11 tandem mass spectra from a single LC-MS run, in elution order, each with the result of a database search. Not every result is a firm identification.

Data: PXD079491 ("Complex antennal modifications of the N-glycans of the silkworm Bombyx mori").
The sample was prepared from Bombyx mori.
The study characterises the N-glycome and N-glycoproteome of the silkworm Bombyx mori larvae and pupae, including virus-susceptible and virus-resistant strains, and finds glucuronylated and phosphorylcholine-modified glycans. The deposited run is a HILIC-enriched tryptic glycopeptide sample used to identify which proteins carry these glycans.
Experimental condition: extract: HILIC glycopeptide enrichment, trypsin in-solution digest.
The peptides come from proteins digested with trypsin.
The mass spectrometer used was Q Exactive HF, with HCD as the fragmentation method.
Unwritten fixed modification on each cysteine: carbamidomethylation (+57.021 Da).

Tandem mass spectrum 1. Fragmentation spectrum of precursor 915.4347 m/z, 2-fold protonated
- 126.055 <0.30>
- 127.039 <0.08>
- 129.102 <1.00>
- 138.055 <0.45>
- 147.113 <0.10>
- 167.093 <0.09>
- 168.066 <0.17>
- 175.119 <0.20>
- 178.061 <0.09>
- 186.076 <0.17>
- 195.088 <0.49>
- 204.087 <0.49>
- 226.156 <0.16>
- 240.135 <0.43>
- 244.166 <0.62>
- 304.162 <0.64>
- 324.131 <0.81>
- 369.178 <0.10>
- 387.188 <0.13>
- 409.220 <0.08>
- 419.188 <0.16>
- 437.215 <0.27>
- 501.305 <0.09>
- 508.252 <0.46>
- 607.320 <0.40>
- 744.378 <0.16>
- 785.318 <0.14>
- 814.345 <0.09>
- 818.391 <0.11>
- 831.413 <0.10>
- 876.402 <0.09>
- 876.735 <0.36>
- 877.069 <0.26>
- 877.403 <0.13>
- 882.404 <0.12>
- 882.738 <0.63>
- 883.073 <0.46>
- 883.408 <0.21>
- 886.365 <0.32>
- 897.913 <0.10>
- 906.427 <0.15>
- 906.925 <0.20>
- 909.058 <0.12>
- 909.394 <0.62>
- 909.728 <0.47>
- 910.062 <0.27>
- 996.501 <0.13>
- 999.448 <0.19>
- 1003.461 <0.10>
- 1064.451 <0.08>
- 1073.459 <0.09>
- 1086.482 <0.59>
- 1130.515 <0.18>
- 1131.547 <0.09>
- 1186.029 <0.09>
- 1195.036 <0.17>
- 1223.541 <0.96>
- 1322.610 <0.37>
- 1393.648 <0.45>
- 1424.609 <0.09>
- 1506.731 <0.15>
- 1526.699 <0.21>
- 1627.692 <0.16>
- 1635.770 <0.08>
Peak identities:
| m/z | ion |
|---|---|
| 175.119 | y1 +R |
| 304.162 | y2 +E |
| 419.188 | y3 +D |
| 785.318 | y6 +HND |
| 886.365 | y7 +T |
| 999.448 | y8 +I |
| 1086.482 | y9 +S |
| 1223.541 | y10 +H |
| 1322.610 | y11 +V |
| 1393.648 | y12 +A |
| 1506.731 | y13 +I |
| 1635.770 | y14 +E |
| 818.391 | y14++ |
| 195.088 | b2 +GH |
| 324.131 | b3 +E |
| 437.215 | b4 +I |
| 508.252 | b5 +A |
| 607.320 | b6 +V |
| 744.378 | b7 +H |
| 831.413 | b8 +S |
| 1526.699 | b14 |
| 167.093 | a2 |
| 409.220 | a4 |
| 906.427 | precursor-H2O++ |
| 906.925 | precursor-NH3++ |
Proposed sequence: GHEIAVHSITHNDDER (confidence 0.99)
Formula: C75H116N26O28 | Monoisotopic mass: 1828.8452 Da | Intensity explained: 45% | Backbone bonds with an ion: 12 of 15 | Precursor neutral mass: 1828.855 Da

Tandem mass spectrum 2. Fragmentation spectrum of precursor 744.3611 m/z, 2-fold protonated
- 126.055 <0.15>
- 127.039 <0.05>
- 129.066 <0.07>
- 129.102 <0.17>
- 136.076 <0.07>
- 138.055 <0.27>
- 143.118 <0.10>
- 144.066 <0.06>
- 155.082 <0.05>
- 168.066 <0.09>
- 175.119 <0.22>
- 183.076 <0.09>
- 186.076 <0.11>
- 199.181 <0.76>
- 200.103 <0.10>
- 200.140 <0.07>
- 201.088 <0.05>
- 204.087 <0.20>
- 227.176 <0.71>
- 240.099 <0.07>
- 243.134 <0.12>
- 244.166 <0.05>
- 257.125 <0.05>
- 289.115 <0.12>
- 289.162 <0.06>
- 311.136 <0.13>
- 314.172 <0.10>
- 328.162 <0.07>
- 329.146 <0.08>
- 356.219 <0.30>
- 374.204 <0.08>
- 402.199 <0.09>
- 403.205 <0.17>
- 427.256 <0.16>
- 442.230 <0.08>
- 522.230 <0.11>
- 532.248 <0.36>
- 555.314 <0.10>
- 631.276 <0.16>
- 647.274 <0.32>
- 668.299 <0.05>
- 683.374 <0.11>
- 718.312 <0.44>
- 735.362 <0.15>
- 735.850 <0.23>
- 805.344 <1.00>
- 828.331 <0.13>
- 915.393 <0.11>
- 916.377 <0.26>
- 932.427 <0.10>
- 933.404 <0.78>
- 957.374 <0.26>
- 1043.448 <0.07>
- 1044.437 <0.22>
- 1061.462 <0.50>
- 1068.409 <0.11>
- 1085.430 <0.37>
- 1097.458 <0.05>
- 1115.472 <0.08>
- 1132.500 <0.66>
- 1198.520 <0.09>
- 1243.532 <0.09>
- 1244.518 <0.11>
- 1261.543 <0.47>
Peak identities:
| m/z | ion |
|---|---|
| 175.119 | y1 +R |
| 289.162 | y2 +N |
| 403.205 | y3 +N |
| 532.248 | y4 +E |
| 647.274 | y5 +D |
| 718.312 | y6 +A |
| 805.344 | y7 +S |
| 933.404 | y8 +Q |
| 1061.462 | y9 +Q |
| 1132.500 | y10 +A |
| 1261.543 | y11 +E |
| 631.276 | y11++ |
| 227.176 | b2 +LL |
| 356.219 | b3 +E |
| 427.256 | b4 +A |
| 555.314 | b5 +Q |
| 683.374 | b6 +Q |
| 915.393 | y8-H2O |
| 916.377 | y8-NH3 |
| 1043.448 | y9-H2O |
| 1044.437 | y9-NH3 |
| 522.230 | y9-H2O++ |
| 1115.472 | y10-NH3 |
| 1243.532 | y11-H2O |
| 1244.518 | y11-NH3 |
| 199.181 | a2 |
| 735.850 | precursor-NH3++ |
| 183.076 | internal EA-H2O |
| 200.103 | internal AQ |
| 201.088 | internal EA |
| 243.134 | internal LE |
| 257.125 | internal QQ |
| 311.136 | internal EAQ-H2O |
| 314.172 | internal LEA |
| 328.162 | internal AQQ |
| 329.146 | internal EAQ |
| 442.230 | internal LEAQ |
Proposed sequence: LLEAQQSADENNR (confidence 0.99)
Formula: C59H98N20O25 | Monoisotopic mass: 1486.7012 Da | Intensity explained: 75% | Backbone bonds with an ion: 11 of 12 | Precursor neutral mass: 1486.708 Da
Likely co-fragmented peptide: SSNIQECNTYDR, charge 2, m/z 743.82; its peaks: b3 289.115, b4 402.199, y5 668.299, y6 828.331, y7 957.374, y8 1085.430, y9 1198.520

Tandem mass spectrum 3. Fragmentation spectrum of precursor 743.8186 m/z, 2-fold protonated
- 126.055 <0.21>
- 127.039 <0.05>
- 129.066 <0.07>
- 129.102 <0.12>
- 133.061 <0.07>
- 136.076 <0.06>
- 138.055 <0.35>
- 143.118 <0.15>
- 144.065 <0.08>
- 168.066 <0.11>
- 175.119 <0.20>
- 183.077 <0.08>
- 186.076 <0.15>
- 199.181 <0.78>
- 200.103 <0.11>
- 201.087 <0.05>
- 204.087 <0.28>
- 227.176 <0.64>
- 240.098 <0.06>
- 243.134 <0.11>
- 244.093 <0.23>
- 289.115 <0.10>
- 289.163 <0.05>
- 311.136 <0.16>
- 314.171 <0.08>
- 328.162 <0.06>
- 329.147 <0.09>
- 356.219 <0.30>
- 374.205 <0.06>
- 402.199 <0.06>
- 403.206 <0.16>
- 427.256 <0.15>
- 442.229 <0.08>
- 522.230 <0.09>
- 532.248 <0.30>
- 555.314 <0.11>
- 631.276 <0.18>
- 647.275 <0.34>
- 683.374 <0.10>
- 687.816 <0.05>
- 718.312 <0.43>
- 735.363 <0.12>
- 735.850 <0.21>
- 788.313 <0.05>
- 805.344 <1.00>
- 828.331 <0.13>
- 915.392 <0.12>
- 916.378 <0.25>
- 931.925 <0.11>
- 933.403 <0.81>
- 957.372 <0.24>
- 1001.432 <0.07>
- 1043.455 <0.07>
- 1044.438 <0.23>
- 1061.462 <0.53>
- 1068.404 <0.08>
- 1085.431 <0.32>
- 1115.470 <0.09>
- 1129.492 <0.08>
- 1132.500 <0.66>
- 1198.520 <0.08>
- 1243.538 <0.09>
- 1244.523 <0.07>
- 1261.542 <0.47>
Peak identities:
| m/z | ion |
|---|---|
| 175.119 | y1 +R |
| 828.331 | y6 |
| 957.372 | y7 +E |
| 1085.431 | y8 +Q |
| 1198.520 | y9 +I |
| 289.115 | b3 +SSN |
| 402.199 | b4 +I |
| 1068.404 | y8-NH3 |
| 374.205 | a4 |
| 136.076 | Y immonium |
Proposed sequence: SSNIQECNTYDR (confidence 0.90)
Formula: C58H91N19O25S | Monoisotopic mass: 1485.6154 Da | Intensity explained: 10% | Backbone bonds with an ion: 5 of 11 | Precursor neutral mass: 1485.623 Da
Likely co-fragmented peptide: LLEAQQSADENNR, charge 2, m/z 744.36; its peaks: b2 227.176, y2 289.163, b3 356.219, y3 403.206, b4 427.256, y4 532.248, b5 555.314, y5 647.275, b6 683.374, y6 718.312, y7 805.344, y8 933.403, y9 1061.462, y10 1132.500, y11 1261.542

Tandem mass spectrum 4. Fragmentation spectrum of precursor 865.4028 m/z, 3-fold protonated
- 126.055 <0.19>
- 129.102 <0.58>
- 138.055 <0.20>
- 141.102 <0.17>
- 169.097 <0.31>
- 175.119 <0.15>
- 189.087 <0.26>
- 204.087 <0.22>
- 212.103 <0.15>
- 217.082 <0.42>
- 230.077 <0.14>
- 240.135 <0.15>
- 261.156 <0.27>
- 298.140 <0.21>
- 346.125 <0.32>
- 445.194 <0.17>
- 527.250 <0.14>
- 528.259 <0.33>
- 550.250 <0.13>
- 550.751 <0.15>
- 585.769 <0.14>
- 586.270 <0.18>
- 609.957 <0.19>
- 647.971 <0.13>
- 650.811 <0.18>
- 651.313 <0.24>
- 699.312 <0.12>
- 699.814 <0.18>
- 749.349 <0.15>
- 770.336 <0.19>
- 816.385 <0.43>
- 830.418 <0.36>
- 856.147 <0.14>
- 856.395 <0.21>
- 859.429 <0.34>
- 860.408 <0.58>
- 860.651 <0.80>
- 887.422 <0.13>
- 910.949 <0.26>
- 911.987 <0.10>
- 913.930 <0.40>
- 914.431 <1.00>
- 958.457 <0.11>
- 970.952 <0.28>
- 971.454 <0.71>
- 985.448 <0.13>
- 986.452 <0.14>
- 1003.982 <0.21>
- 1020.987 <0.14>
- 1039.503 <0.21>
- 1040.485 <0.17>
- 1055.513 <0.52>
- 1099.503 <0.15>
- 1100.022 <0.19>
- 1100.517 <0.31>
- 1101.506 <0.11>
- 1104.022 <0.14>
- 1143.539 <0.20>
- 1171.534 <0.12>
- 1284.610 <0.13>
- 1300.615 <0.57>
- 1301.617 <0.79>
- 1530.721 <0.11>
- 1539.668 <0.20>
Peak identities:
| m/z | ion |
|---|---|
| 175.119 | y1 +R |
| 816.385 | y7 |
| 887.422 | y8 +A |
| 958.457 | y9 +A |
| 1055.513 | y10 +P |
| 528.259 | y10++ |
| 1284.610 | y13 +SAA |
| 910.949 | y18++ |
| 1003.982 | y20++ +GE |
| 1039.503 | y21++ +A |
| 1104.022 | y22++ +E |
| 230.077 | b3 +GDG |
| 1539.668 | b17 |
| 770.336 | b17++ |
| 986.452 | b22-H2O++ |
| 240.135 | internal AAP |
| 527.250 | internal PNSDI |
Proposed sequence: GDGSAEAGEPRPADSAAPAAPNSDIDR (confidence 0.90)
Formula: C104H164N34O44 | Monoisotopic mass: 2593.1641 Da | Intensity explained: 21% | Backbone bonds with an ion: 11 of 26 | Precursor neutral mass: 2593.187 Da
Likely co-fragmented peptide: SEEVKPEDANASGTVNPAETQPSAADTRPEDNK, charge 4, m/z 864.40; its peaks: b2 217.082, y2 261.156, b3 346.125, b4 445.194, y7 859.429, b9 985.448, y12 1300.615

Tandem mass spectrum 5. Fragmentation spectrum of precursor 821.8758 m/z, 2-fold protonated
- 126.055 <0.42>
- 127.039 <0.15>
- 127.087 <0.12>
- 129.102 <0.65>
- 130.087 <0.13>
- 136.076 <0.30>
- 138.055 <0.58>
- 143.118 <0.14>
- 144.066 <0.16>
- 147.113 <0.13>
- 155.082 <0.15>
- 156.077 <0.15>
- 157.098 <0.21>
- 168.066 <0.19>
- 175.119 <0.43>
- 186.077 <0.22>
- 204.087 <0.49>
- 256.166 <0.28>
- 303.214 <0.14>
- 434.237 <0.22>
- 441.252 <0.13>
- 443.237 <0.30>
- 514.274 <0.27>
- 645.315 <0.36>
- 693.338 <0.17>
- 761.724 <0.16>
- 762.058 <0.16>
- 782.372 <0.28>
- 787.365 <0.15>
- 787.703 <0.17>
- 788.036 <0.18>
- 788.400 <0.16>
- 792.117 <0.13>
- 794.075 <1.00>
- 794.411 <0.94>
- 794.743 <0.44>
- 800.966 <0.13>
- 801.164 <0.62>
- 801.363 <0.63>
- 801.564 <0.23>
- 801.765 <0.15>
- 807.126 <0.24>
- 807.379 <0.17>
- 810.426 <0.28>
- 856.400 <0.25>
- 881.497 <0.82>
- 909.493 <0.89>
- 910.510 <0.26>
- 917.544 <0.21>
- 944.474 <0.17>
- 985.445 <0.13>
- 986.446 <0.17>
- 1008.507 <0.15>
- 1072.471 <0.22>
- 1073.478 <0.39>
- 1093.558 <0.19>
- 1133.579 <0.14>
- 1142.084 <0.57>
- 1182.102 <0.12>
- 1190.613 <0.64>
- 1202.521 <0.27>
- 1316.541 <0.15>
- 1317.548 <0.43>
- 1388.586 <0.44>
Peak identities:
| m/z | ion |
|---|---|
| 175.119 | y1 +R |
| 434.237 | y4 +STA |
| 693.338 | y6 +CV |
| 856.400 | y7 +Y |
| 985.445 | y8 +E |
| 1072.471 | y9 +S |
| 1316.541 | y11 +DE |
| 157.098 | b2 +GV |
| 256.166 | b3 +V |
| 129.102 | a2 |
| 136.076 | Y immonium |
Proposed sequence: GVVADESEYCVSTAR (confidence 0.99)
Formula: C67H107N19O27S | Monoisotopic mass: 1641.7305 Da | Intensity explained: 16% | Backbone bonds with an ion: 9 of 14 | Precursor neutral mass: 1641.737 Da

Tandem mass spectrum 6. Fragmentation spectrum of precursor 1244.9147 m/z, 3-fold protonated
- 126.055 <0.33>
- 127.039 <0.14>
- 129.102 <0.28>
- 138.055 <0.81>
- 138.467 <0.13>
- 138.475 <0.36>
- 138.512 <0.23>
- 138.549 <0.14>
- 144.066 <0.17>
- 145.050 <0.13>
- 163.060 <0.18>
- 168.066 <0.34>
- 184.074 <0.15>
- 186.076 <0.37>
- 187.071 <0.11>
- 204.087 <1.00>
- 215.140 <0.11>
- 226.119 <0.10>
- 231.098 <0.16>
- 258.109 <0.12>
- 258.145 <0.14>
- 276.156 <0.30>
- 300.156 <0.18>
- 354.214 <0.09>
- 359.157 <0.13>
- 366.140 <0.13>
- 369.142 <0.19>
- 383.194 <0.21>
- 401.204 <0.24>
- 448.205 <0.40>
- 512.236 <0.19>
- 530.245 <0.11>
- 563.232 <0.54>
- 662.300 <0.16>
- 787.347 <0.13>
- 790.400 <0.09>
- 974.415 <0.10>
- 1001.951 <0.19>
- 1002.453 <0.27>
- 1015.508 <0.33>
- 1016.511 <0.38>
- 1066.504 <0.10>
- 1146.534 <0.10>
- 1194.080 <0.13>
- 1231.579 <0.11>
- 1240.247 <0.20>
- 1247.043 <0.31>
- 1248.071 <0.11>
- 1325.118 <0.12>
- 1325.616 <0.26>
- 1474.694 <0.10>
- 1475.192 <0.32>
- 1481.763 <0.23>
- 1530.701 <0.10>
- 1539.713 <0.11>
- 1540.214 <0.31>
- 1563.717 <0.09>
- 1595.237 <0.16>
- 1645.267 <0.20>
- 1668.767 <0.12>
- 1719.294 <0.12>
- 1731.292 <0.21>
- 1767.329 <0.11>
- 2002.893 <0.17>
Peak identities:
| m/z | ion |
|---|---|
| 276.156 | y2 +EK |
| 448.205 | y4 +GD |
| 187.071 | b2 +AD |
| 300.156 | b3 +I |
| 401.204 | b4 +T |
| 530.245 | b5 +E |
| 787.347 | b7 +QE |
| 129.102 | y1-H2O |
| 258.145 | y2-H2O |
| 383.194 | b4-H2O |
| 512.236 | b5-H2O |
Proposed sequence: ADITEQEGEITSTSAAKPEDVSNDTEPQKVNGDEK (confidence 0.60)
Precursor neutral mass: 3731.722 Da

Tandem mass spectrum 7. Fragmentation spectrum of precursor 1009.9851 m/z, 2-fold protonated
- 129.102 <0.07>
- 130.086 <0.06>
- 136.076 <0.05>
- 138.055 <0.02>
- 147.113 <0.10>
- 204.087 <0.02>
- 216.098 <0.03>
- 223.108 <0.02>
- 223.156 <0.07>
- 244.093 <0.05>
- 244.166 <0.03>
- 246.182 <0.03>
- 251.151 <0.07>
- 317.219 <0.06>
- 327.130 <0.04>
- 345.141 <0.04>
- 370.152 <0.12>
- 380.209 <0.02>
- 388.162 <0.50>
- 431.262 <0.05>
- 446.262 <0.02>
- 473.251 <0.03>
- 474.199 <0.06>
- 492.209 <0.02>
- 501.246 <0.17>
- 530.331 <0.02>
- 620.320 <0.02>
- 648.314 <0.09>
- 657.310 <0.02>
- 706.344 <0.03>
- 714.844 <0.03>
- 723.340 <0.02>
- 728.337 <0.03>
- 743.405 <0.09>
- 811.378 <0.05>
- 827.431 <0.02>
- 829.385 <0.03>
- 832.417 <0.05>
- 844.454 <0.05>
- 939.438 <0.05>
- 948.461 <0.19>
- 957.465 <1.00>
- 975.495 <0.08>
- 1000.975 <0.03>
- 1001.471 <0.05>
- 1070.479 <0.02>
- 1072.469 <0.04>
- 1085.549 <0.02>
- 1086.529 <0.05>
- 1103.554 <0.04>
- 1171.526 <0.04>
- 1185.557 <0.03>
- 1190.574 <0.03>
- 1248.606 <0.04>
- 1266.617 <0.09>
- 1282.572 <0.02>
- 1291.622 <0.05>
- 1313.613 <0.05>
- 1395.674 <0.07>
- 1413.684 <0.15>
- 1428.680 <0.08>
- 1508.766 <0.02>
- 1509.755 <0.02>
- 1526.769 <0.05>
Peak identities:
| m/z | ion |
|---|---|
| 147.113 | y1 +K |
| 244.166 | y2 +P |
| 1282.572 | b12 |
| 129.102 | y1-H2O |
| 130.086 | y1-NH3 |
| 1000.975 | precursor-H2O++ |
| 1001.471 | precursor-NH3++ |
| 136.076 | Y immonium |
Proposed sequence: VDYTADENGFVADGAHIPK (confidence 0.60)
Precursor neutral mass: 2017.956 Da

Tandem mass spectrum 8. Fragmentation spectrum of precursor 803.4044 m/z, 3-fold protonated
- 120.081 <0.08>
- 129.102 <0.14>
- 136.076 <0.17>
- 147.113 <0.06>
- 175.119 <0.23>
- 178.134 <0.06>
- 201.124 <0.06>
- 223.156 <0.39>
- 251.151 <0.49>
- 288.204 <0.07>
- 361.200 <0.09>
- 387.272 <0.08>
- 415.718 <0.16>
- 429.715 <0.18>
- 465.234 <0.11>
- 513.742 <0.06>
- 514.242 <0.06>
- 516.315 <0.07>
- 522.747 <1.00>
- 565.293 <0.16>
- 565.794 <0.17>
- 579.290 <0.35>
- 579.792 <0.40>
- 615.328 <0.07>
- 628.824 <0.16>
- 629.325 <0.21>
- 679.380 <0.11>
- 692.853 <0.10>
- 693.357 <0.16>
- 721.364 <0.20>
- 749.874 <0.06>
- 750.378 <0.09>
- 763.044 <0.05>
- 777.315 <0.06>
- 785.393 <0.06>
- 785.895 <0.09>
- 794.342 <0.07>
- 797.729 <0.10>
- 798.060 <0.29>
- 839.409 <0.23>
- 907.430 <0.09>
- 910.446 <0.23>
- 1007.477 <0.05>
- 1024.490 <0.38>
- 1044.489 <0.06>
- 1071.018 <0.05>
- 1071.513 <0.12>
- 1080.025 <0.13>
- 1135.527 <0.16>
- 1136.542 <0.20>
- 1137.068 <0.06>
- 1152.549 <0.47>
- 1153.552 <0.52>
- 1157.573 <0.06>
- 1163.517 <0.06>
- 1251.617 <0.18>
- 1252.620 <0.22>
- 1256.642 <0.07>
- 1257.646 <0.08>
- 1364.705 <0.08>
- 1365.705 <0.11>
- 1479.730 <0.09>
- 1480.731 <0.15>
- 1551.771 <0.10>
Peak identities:
| m/z | ion |
|---|---|
| 175.119 | y1 +R |
| 288.204 | y2 +L |
| 387.272 | y3 +V |
| 516.315 | y4 +E |
| 679.380 | y5 +Y |
| 839.409 | y6 +C |
| 910.446 | y7 +A |
| 1024.490 | y8 +N |
| 1152.549 | y9 +Q |
| 1251.617 | y10 +V |
| 1364.705 | y11 +L |
| 1479.730 | y12 +D |
| 251.151 | b2 +HL |
| 721.364 | b6 |
| 429.715 | b7++ +H |
| 465.234 | b8++ +A |
| 1044.489 | b9 +D |
| 522.747 | b9++ |
| 1157.573 | b10 +L |
| 579.290 | b10++ |
| 1256.642 | b11 +V |
| 628.824 | b11++ |
| 692.853 | b12++ +Q |
| 749.874 | b13++ +N |
| 785.393 | b14++ +A |
| 1135.527 | y9-NH3 |
| 1071.018 | y18-NH3++ |
| 361.200 | b3-H2O |
| 513.742 | b9-H2O++ |
| 1480.731 | b13-H2O |
| 1551.771 | b14-H2O |
| 223.156 | a2 |
| 797.729 | precursor-NH3+++ |
| 136.076 | Y immonium |
| 514.242 | b9-H2O++ isotope |
| 579.792 | b10++ isotope |
| 629.325 | b11++ isotope |
| 693.357 | b12++ isotope |
| 750.378 | b13++ isotope |
| 785.895 | b14++ isotope |
| 1071.513 | y18-NH3++ isotope |
| 1153.552 | y9 isotope |
| 1252.620 | y10 isotope |
| 1257.646 | b11 isotope |
| 1365.705 | y11 isotope |
Proposed sequence: HLQLNDHADLVQNACYEVLR (confidence 0.99)
Formula: C103H162N32O33S | Monoisotopic mass: 2407.1703 Da | Intensity explained: 81% | Backbone bonds with an ion: 15 of 19 | Precursor neutral mass: 2407.191 Da

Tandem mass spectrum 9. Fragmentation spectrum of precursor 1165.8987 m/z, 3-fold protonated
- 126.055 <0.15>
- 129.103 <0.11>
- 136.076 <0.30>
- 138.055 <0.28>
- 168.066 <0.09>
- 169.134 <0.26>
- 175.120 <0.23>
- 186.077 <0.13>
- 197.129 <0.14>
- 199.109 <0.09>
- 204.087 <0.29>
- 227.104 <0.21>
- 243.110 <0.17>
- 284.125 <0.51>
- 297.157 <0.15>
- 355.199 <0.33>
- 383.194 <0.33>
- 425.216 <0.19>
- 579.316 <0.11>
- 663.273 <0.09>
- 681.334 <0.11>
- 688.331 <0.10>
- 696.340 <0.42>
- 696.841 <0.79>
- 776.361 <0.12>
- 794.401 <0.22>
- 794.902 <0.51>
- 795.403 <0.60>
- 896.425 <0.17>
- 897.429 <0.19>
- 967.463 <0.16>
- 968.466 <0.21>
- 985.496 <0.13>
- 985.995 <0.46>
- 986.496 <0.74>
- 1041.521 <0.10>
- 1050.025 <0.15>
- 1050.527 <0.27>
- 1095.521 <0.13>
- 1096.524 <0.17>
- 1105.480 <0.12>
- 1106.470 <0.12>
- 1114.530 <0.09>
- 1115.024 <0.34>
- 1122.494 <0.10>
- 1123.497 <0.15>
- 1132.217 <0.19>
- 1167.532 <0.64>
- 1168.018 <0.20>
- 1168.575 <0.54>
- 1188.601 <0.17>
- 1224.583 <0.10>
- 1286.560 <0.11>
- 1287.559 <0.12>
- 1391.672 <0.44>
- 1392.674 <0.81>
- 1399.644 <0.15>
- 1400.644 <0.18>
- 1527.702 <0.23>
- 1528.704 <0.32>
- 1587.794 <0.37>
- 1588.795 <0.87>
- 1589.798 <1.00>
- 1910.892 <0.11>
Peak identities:
| m/z | ion |
|---|---|
| 175.120 | y1 +R |
| 425.216 | y3 +SY |
| 681.334 | y5 +QQ |
| 896.425 | y7 +SQ |
| 967.463 | y8 +A |
| 1095.521 | y9 +Q |
| 1391.672 | y12 +PAQ |
| 696.340 | y12++ |
| 1587.794 | y14 +PV |
| 794.401 | y14++ |
| 985.496 | y18++ |
| 243.110 | b2 +NQ |
| 663.273 | b6 |
| 776.361 | b7 +I |
| 1122.494 | b10 +CSV |
| 136.076 | Y immonium |
| 897.429 | y7 isotope |
| 1096.524 | y9 isotope |
Proposed sequence: NQYGEAICSVYIQPEGVPVPAQQASQQQSYR (confidence 0.90)
Formula: C151H231N43O51S | Monoisotopic mass: 3494.6525 Da | Intensity explained: 21% | Backbone bonds with an ion: 13 of 30 | Precursor neutral mass: 3494.674 Da

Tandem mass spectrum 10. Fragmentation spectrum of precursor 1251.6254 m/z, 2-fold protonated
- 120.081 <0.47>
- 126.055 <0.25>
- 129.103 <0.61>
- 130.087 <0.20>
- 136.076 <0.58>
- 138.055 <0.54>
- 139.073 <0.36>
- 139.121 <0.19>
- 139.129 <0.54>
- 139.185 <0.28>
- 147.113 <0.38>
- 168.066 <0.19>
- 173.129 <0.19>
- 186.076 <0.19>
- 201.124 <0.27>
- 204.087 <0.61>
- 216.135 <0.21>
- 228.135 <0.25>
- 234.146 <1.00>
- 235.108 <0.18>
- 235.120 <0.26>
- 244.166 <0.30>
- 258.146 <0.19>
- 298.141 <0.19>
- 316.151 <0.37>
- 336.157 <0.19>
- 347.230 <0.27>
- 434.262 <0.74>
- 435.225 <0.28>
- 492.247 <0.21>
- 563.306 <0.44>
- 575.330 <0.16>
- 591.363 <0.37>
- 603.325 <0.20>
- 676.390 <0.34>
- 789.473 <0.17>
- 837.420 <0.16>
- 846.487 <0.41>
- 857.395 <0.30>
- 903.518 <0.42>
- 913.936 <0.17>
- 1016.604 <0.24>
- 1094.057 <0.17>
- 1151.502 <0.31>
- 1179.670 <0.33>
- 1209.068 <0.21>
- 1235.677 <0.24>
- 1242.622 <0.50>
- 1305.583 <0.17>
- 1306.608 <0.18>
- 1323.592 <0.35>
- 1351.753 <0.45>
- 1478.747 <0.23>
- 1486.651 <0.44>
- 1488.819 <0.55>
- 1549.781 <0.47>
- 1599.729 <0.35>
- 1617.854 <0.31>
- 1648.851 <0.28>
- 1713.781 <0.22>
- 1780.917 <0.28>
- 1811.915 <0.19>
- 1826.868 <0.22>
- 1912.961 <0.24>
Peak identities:
| m/z | ion |
|---|---|
| 147.113 | y1 +K |
| 234.146 | y2 +S |
| 347.230 | y3 +I |
| 434.262 | y4 +S |
| 563.306 | y5 +E |
| 676.390 | y6 +L |
| 789.473 | y7 +L |
| 903.518 | y8 +N |
| 1016.604 | y9 +I |
| 1179.670 | y10 +Y |
| 1351.753 | y12 +TA |
| 1488.819 | y13 +H |
| 1617.854 | y14 +E |
| 1780.917 | y15 +Y |
| 1094.057 | y19++ |
| 201.124 | b2 +LS |
| 316.151 | b3 +D |
| 1151.502 | b10 |
| 1323.592 | b12 +TA |
| 1486.651 | b13 +Y |
| 1599.729 | b14 +I |
| 1713.781 | b15 +N |
| 857.395 | b15++ |
| 1826.868 | b16 +L |
| 913.936 | b16++ |
| 129.103 | y1-H2O |
| 130.087 | y1-NH3 |
| 216.135 | y2-H2O |
| 298.141 | b3-H2O |
| 1305.583 | b12-H2O |
| 173.129 | a2 |
| 1242.622 | precursor-H2O++ |
| 228.135 | internal IN |
| 235.108 | internal FS |
| 336.157 | internal FST |
| 120.081 | F immonium |
| 136.076 | Y immonium |
Proposed sequence: LSDFSTAYEHTAYINLLESISK (confidence 0.99)
Formula: C113H172N26O38 | Monoisotopic mass: 2501.2326 Da | Intensity explained: 62% | Backbone bonds with an ion: 16 of 21 | Precursor neutral mass: 2501.236 Da

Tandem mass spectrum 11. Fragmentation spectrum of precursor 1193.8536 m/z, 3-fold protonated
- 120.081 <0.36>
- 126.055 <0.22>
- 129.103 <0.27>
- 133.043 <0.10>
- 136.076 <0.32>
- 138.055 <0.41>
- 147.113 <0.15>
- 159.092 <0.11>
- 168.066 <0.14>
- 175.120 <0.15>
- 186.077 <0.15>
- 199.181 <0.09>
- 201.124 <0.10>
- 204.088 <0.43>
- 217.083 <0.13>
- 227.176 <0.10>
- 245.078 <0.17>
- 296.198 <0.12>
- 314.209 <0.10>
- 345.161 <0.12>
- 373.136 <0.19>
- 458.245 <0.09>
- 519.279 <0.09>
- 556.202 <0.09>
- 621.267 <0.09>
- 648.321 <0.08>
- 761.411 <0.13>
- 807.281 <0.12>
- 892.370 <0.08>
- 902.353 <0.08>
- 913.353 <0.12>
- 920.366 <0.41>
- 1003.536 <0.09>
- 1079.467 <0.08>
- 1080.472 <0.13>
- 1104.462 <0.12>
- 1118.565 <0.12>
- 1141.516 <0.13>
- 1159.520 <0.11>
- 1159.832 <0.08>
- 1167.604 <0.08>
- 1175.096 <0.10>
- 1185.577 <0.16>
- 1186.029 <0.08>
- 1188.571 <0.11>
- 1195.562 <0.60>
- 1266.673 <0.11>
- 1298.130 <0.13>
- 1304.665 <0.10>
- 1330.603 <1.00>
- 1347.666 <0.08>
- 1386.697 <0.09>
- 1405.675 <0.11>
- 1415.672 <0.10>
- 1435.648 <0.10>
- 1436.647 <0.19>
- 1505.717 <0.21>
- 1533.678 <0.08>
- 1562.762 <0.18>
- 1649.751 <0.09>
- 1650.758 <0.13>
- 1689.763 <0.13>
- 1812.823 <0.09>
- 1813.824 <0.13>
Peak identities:
| m/z | ion |
|---|---|
| 147.113 | y1 +K |
| 519.279 | y4 +DEK |
| 648.321 | y5 +E |
| 761.411 | y6 +L |
| 1003.536 | y8 +EI |
| 1118.565 | y9 +D |
| 1304.665 | y11 +SV |
| 1330.603 | y22++ |
| 245.078 | b2 +DE |
| 373.136 | b3 +Q |
| 807.281 | b7 |
| 920.366 | b8 +I |
| 129.103 | y1-H2O |
| 1159.520 | y19-NH3++ |
| 902.353 | b8-H2O |
| 217.083 | a2 |
| 892.370 | a8 |
| 556.202 | internal PNNDD |
| 120.081 | F immonium |
| 159.092 | W immonium |
Proposed sequence: DEQFDDGIPNNDDLEDWEQSVDEILEDEKK (confidence 0.90)
Formula: C151H223N37O64 | Monoisotopic mass: 3578.5333 Da | Intensity explained: 38% | Backbone bonds with an ion: 11 of 29 | Precursor neutral mass: 3578.539 Da